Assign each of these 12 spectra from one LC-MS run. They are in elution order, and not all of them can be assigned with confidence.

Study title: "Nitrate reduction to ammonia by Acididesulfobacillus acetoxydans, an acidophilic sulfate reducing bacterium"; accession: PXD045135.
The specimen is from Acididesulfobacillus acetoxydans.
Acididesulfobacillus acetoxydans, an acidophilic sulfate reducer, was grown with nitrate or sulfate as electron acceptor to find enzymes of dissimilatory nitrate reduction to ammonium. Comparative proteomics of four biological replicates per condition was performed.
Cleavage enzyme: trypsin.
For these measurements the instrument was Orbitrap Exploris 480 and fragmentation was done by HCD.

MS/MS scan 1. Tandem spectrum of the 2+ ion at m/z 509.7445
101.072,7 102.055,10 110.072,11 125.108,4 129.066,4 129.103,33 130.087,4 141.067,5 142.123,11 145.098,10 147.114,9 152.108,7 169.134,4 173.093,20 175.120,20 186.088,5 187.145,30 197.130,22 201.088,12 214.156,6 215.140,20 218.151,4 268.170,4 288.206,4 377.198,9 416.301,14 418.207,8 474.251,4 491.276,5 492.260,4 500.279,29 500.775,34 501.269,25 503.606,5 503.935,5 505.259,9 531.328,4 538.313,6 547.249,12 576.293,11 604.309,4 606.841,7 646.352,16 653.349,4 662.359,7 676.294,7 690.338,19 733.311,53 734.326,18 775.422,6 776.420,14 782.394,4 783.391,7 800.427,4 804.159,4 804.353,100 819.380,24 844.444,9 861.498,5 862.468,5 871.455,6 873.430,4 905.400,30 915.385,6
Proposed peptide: LTAGEENER
Chance of being right: 99%
Share of listed intensity explained: 39% | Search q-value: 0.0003 | Observed mass: 1017.474 Da
Assignments:
- imm(E), 102.055
- y1, 175.120
- a2, 187.145
- b2-H2O, 197.130
- b2, 215.140
- b3-H2O, 268.170
- y3, 418.207
- y4, 547.249
- y5, 676.294
- y6, 733.311
- y7, 804.353
- y8, 905.400
Probably mixed in: AEENAQAMR, charge 2, m/z 510.23; its peaks: b2 201.088, y3 377.198, y4 505.259, y5 576.293, y6 690.338, y7 819.380

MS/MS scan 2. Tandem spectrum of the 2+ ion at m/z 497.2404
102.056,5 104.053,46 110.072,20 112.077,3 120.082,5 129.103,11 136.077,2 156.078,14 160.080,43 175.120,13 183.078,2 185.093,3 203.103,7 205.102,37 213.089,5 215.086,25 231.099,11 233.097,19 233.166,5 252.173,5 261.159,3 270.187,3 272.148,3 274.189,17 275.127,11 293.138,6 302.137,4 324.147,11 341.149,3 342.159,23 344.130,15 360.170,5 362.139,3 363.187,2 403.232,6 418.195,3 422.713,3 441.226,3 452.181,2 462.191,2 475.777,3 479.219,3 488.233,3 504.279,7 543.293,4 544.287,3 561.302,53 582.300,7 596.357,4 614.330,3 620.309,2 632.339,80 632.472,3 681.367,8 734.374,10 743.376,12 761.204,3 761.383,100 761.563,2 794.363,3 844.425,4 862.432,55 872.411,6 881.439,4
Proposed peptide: MTEAGTEVR
Chance of being right: 99%
Share of listed intensity explained: 68% | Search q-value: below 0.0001 | Organism: Acididesulfobacillus acetoxydans | Observed mass: 992.466 Da
Assignments:
- imm(E), 102.056
- imm(M), 104.053
- y1, 175.120
- TE-CO internal, 203.103
- a2, 205.102
- TE-H2O internal, 213.089
- b2-H2O, 215.086
- TE internal, 231.099
- b2, 233.097
- y5-H2O(2+), 272.148
- y2, 274.189
- TEA internal, 302.137
- b3-H2O, 344.130
- b3, 362.139
- y3, 403.232
- y8-H2O(2+), 422.713
- prec-H2O(2+), 488.233
- y4, 504.279
- y5-H2O, 543.293
- y5, 561.302
- y6-H2O, 614.330
- y6, 632.339
- y7-H2O, 743.376
- y7, 761.383
- y8-H2O, 844.425
- y8, 862.432

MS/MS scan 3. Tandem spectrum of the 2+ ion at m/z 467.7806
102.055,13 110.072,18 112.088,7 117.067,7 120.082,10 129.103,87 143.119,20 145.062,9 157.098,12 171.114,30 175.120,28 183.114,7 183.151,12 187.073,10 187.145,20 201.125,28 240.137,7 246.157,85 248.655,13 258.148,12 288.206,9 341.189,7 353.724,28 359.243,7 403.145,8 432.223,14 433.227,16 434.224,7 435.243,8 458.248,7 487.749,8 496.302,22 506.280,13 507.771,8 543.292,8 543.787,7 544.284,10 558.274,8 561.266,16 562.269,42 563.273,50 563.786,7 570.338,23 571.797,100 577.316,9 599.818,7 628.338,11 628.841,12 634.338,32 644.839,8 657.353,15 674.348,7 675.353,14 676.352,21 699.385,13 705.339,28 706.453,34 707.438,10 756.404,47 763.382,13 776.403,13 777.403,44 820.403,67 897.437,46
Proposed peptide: EVPIHAIR
Chance of being right: 90%
Share of listed intensity explained: 13% | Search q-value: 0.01 | Organism: Acididesulfobacillus acetoxydans | Observed mass: 933.547 Da
Assignments:
- a1, 102.055
- imm(H), 110.072
- imm(R-NH3), 112.088
- y1, 175.120
- a2, 201.125
- y4(2+), 248.655
- y2, 288.206
- y6(2+), 353.724
- y3, 359.243
- y4, 496.302
Probably mixed in: IGEGAAM(ox)IR, charge 2, m/z 467.25; its peaks: b2 171.114, y3 435.243, y4 506.280, y5 577.316, y6 634.338, y7 763.382, y8 820.403

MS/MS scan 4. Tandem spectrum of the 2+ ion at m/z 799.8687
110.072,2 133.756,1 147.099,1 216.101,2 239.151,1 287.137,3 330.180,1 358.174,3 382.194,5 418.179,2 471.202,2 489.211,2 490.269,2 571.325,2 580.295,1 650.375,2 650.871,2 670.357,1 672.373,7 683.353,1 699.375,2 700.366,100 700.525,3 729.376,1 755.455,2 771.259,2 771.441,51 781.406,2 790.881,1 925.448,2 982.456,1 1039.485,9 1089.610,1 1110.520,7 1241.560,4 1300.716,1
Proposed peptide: SGAAAMAGGGSSGFAGAGSK
Chance of being right: 90%
Share of listed intensity explained: 17% | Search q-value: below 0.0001 | Organism: Acididesulfobacillus acetoxydans | Observed mass: 1597.723 Da
Assignments:
- b3, 216.101
- b4, 287.137
- a5, 330.180
- b5, 358.174
- b6-H2O, 471.202
- b6, 489.211
- y6, 490.269
- y11, 925.448
- y12, 982.456
- y13, 1039.485
- y14, 1110.520
- y15, 1241.560

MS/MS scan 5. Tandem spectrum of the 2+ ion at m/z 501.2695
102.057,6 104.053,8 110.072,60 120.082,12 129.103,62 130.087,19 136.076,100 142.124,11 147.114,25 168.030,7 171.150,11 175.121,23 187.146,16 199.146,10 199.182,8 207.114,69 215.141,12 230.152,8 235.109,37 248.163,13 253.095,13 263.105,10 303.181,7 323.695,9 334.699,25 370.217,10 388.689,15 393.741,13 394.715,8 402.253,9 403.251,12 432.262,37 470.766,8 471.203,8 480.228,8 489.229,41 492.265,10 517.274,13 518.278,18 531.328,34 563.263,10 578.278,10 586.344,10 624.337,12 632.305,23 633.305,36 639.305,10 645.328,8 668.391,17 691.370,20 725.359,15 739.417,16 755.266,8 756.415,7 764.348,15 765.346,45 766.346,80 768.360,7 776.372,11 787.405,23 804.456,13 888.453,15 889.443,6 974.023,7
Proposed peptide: DFAHVAVSR
Chance of being right: 90%
Share of listed intensity explained: 23% | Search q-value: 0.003 | Organism: Acididesulfobacillus acetoxydans | Observed mass: 1000.524 Da
Assignments:
- imm(H), 110.072
- imm(F), 120.082
- y1, 175.121
- a2, 235.109
- b2, 263.105
- y6(2+), 334.699
- y7(2+), 370.217
- y4, 432.262
- b4, 471.203
- prec-H2O(2+), 492.265
- y5, 531.328
- y6, 668.391

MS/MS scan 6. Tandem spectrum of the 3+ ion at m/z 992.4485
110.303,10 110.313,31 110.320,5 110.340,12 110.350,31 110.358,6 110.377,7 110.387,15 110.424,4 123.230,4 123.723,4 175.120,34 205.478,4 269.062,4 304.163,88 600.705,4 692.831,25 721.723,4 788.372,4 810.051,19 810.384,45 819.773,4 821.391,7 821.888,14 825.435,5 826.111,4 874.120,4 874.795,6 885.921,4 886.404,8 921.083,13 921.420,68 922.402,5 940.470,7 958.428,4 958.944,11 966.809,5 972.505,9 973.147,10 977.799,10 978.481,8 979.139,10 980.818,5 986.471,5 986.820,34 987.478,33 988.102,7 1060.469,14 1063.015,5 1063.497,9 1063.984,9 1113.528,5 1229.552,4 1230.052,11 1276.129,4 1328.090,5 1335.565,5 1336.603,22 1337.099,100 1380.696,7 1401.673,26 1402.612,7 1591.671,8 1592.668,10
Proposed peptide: VDMSDWVSREEAGEPARPAAGSGSGGDER
Chance of being right: 60%
Observed mass: 2974.324 Da
Assignments:
- y1, 175.120
- y2, 304.163
- y15(2+), 692.831
- y18(2+), 821.391
- y18(2+) iso1, 821.888
- y19(2+), 885.921
- y27(3+), 921.083
- b17(2+), 958.428
- y12, 1060.469
- y22-NH3(2+), 1063.497
- b27-NH3(2+), 1328.090
- b27(2+), 1336.603
- b14, 1591.671
- b14 iso1, 1592.668

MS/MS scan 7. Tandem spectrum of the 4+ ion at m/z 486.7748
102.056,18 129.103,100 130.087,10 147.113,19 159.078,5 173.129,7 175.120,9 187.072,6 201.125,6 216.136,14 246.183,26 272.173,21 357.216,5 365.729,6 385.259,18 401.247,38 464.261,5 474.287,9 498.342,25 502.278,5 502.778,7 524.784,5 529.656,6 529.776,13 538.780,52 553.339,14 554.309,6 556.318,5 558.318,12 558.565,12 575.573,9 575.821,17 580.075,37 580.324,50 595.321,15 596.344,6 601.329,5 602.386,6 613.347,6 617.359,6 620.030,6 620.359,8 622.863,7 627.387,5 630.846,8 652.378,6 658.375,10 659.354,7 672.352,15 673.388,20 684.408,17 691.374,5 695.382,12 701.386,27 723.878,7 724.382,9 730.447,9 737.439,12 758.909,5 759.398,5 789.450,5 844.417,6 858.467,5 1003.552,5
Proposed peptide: VRPADLHGTEIAGEIIPR
Chance of being right: 99%
Share of listed intensity explained: 29% | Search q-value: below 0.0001 | Organism: Acididesulfobacillus acetoxydans | Observed mass: 1943.070 Da
Assignments:
- imm(E), 102.056
- y1, 175.120
- y2, 272.173
- y3, 385.259
- y4, 498.342
- b10-H2O(2+), 529.776
- b10(2+), 538.780
- b11(2+), 595.321
- y5, 627.387
- b12(2+), 630.846
- b6, 652.378
- b13(2+), 659.354
- y6, 684.408
- b14(2+), 723.878
- b14(2+) iso1, 724.382
- y7-H2O, 737.439
- b7, 789.450

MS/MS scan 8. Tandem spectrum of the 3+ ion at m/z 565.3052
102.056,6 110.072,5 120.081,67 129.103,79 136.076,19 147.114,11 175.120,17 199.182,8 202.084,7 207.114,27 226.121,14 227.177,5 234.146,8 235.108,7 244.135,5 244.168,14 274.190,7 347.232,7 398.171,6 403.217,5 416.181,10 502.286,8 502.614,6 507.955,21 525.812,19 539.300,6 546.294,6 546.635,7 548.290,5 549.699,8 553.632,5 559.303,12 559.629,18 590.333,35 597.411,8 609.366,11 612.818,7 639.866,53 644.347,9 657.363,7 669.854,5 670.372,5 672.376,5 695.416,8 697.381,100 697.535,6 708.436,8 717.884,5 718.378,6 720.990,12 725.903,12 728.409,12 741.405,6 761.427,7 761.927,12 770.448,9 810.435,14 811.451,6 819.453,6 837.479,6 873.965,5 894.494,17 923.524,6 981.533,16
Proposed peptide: GDKDVETLSAYLARR
Chance of being right: 90%
Share of listed intensity explained: 41% | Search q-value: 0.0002 | Organism: Acididesulfobacillus acetoxydans | Observed mass: 1692.894 Da
Assignments:
- imm(E), 102.056
- imm(Y), 136.076
- y1, 175.120
- b4-H2O, 398.171
- b4, 416.181
- y13(3+), 507.955
- y9(2+), 525.812
- y14(3+), 546.294
- prec-H2O(3+), 559.303
- prec-NH3(3+), 559.629
- y10(2+), 590.333
- y11(2+), 639.866
- y12(2+), 697.381
- y13(2+), 761.427
- y13(2+) iso1, 761.927
- y14-NH3(2+), 810.435
- y7-NH3, 819.453
Probably mixed in: FSGEVYVLSK, charge 2, m/z 564.80; its peaks: y1 147.114, y2 234.146, b2 235.108, y3 347.232, y5 609.366, y6 708.436, y7 837.479, y9 981.533

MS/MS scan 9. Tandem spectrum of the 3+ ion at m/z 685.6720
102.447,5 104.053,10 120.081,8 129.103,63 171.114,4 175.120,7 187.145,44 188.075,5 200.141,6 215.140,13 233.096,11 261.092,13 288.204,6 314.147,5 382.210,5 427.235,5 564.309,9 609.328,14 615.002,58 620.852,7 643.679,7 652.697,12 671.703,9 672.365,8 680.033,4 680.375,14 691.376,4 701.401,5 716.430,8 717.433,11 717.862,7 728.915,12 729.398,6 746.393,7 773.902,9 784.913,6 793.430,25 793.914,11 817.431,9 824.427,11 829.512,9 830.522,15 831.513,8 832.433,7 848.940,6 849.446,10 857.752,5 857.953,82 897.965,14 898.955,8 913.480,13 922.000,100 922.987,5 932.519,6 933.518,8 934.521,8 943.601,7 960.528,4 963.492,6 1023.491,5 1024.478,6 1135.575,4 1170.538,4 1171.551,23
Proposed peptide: MEFTLSEEQKMLQDAVR
Chance of being right: 90%
Share of listed intensity explained: 14% | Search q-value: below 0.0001 | Organism: Acididesulfobacillus acetoxydans | Observed mass: 2053.994 Da
Assignments:
- imm(M), 104.053
- imm(F), 120.081
- y1, 175.120
- a2, 233.096
- b2, 261.092
- y10(2+), 609.328
- y6, 701.401
- y13(2+), 773.902
- y14(2+), 824.427
- y7, 832.433
- y15(2+), 897.965
- y8, 960.528

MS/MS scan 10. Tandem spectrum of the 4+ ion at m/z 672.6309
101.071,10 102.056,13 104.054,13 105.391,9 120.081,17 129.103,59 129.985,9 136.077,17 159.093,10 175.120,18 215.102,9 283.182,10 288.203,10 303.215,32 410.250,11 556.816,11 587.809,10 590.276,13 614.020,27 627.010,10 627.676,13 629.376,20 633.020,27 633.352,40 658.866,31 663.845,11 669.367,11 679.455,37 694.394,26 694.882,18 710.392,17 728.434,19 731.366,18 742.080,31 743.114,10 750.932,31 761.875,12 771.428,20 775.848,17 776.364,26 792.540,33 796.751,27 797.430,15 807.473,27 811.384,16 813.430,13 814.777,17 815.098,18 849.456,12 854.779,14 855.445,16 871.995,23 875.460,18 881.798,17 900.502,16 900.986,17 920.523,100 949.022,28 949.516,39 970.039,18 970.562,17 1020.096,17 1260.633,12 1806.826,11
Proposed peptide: VGSATSFVVPELLALEPKRFEELR
Chance of being right: 90%
Share of listed intensity explained: 33% | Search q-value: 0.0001 | Organism: Acididesulfobacillus acetoxydans | Observed mass: 2686.494 Da
Assignments:
- imm(E), 102.056
- imm(F), 120.081
- a2, 129.103
- y1, 175.120
- y2, 288.203
- y15(3+), 614.020
- y10(2+), 658.866
- y11(2+), 694.394
- b8-H2O, 731.366
- y12(2+), 750.932
- y13(2+), 807.473
- y6, 849.456
- y14(2+), 871.995
- y15(2+), 920.523
- y16(2+), 970.039
Probably mixed in: IGKLPIGIPGGVVVKMEGNTVTVQGPK, charge 4, m/z 672.90; its peaks: b7 679.455, y7 728.434, b8 792.540, y12 1260.633

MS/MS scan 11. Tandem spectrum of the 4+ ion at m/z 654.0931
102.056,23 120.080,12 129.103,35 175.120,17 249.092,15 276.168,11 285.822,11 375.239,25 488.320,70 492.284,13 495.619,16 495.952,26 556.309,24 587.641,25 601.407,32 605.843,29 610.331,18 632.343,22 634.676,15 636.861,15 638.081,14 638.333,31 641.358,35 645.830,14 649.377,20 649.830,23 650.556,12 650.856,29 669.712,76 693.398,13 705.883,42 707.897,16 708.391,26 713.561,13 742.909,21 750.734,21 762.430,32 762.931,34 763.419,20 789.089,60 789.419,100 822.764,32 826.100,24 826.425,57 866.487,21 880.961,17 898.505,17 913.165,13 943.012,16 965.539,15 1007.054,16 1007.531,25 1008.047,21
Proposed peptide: M(ox)TDQDIRDVIEAVQTVVEHSRR
Chance of being right: 90%
Share of listed intensity explained: 44% | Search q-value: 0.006 | Organism: Acididesulfobacillus acetoxydans | Observed mass: 2612.343 Da
Assignments:
- imm(E), 102.056
- y1, 175.120
- b2, 249.092
- y8(2+), 492.284
- y9(2+), 556.309
- y10(2+), 605.843
- y11-H2O(2+), 632.343
- y11(2+), 641.358
- prec-NH3(4+), 649.830
- y17(3+), 669.712
- y12(2+), 705.883
- y19(3+), 750.734
- y13(2+), 762.430
- y13(2+) iso1, 762.931
- y20(3+), 789.089
- y20(3+) iso1, 789.419
- y21(3+), 822.764
- y8-H2O, 965.539

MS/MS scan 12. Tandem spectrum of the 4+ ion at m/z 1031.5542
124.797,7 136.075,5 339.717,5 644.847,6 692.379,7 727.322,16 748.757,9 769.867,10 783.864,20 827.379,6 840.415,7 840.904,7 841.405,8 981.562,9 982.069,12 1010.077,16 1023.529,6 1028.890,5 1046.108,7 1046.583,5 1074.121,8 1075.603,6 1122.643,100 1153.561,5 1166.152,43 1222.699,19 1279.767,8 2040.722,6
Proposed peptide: GPDGGIYRETYDELILSPGAGPLRPPIPGLSELPSFSVR
Chance of being right: 90%
Share of listed intensity explained: 75% | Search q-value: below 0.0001 | Organism: Acididesulfobacillus acetoxydans | Observed mass: 4122.188 Da
Assignments:
- imm(Y), 136.075
- y12(2+), 644.847
- y6, 692.379
- b13(2+), 727.322
- y22(3+), 748.757
- b14(2+), 783.864
- b15(2+), 840.415
- y18(2+), 981.562
- y18(2+) iso1, 982.069
- y19(2+), 1010.077
- y21(2+), 1074.121
- y22(2+), 1122.643
- y23(2+), 1166.152
- y24(2+), 1222.699